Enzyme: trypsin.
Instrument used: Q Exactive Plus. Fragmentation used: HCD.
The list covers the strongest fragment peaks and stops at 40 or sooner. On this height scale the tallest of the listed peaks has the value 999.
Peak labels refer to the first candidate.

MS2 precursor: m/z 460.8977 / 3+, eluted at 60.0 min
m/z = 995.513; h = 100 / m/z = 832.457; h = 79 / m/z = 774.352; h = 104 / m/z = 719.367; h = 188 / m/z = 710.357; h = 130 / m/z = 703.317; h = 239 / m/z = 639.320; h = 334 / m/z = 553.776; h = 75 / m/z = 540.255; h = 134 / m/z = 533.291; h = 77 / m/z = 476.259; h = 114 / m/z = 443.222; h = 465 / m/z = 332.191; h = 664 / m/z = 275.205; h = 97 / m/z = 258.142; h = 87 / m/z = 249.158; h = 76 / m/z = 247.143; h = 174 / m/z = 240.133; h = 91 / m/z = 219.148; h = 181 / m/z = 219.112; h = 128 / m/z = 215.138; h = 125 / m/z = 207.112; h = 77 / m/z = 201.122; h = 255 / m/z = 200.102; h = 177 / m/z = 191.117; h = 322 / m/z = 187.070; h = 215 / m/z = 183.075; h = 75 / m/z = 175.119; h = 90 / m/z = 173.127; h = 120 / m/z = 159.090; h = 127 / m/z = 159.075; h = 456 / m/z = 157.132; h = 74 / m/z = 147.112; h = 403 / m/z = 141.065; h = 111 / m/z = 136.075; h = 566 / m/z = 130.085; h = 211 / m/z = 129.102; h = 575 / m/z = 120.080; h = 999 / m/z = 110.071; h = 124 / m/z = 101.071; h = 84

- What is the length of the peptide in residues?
  Number of residues: 11.

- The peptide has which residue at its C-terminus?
  That is lysine (K).

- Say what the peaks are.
  129.102 → y1-H2O+
136.075 → Imm-Y
159.075 → a2+
147.112 → y1+
187.070 → b2+
130.085 → y1-NH3+
719.367 → y5+
159.090 → Imm-W
995.513 → y7+
275.205 → y2+
258.142 → y4-H2O++
101.071 → Imm-Q
832.457 → y6+
533.291 → y4+
553.776 → y8-NH3++

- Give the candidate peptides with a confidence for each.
  * DAAQYLWEEKK 0.99

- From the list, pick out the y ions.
  y1, y2, y4, y5, y6 and y7.